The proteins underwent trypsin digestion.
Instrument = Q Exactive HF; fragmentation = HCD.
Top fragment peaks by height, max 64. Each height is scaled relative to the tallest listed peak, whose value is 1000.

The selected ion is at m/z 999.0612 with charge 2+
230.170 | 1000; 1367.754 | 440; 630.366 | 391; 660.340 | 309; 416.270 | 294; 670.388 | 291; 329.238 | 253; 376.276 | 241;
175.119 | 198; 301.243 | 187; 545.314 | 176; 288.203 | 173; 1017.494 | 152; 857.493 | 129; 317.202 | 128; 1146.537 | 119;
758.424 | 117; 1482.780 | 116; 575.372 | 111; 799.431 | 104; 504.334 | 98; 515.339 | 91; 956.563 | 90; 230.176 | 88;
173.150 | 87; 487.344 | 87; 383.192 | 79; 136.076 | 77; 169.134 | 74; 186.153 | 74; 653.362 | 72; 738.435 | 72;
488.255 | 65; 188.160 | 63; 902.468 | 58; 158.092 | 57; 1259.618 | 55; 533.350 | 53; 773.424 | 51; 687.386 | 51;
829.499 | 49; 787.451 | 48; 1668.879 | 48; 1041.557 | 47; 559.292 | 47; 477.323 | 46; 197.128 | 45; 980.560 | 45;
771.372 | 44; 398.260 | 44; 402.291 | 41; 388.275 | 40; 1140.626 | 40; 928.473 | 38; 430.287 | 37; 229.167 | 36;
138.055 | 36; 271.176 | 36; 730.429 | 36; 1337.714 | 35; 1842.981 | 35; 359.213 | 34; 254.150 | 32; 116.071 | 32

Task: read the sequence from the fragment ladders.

The neutral mass calculated from the precursor m/z 999.0612 and charge 2+ is 1996.108 Da.

Starting from water plus a proton (19.018), the y series reads from the C-terminus:
y1 175.119: +156.101 = R
y2 288.203: +113.084 = L/I
y ion 670.388: +382.185 = residues not identified by this step
y ion 799.431: +129.043 = E
y ion 928.473: +129.042 = E
y ion 1041.557: +113.084 = L/I
y ion 1140.626: +99.069 = V
y ion 1367.754: +227.128 = maybe A + R, or L/I + N, or Q + V; order not shown
y ion 1482.780: +115.026 = tentatively D
y ion 1668.879: +186.099 = maybe W, or S + V; order not shown
From the last y ion up to MH+: 328.24 = V with the terminal +229.16

b ions: N-terminus first, starting mass one proton (1.007):
b1 329.238: +328.231 = V with the terminal +229.16
b2 416.270: +87.032 = S
b3 515.339: +99.069 = V
b4 630.366: +115.027 = tentatively D
b5 687.386: +57.020 = G
b6 758.424: +71.038 = A
b7 857.493: +99.069 = V
b8 956.563: +99.070 = V

Putting the steps together: (tmt)-VSV{115.027}GAVVLEE{382.185}LR. This is not a full sequence. Mass does not tell L from I, so L stands for either.

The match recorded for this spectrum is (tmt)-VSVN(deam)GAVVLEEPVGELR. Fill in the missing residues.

- N(deam): calculated 115.027, observed 115.027
- PVGE: calculated 382.185, observed 382.185
Whole peptide: calculated 1996.104 Da, measured 1996.108.

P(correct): 99%
Peak annotations: 175.119 y1 +R; 288.203 y2 +L; 670.388 y6; 799.431 y7 +E; 928.473 y8 +E; 1041.557 y9 +L; 1140.626 y10 +V; 1367.754 y13 +GAV; 1482.780 y14 +N(deam); 1668.879 y16 +SV; 329.238 b1 +(tmt)-V; 416.270 b2 +S; 515.339 b3 +V; 630.366 b4 +N(deam); 687.386 b5 +G; 758.424 b6 +A; 857.493 b7 +V; 956.563 b8 +V; 158.092 y1-NH3; 271.176 y2-NH3; 653.362 y6-NH3; 398.260 b2-H2O; 301.243 a1; 388.275 a2; 487.344 a3; 730.429 a6; 829.499 a7; 169.134 internal PV-CO; 197.128 internal PV; 254.150 internal PVG; 383.192 internal EPVG; 230.170 whole tag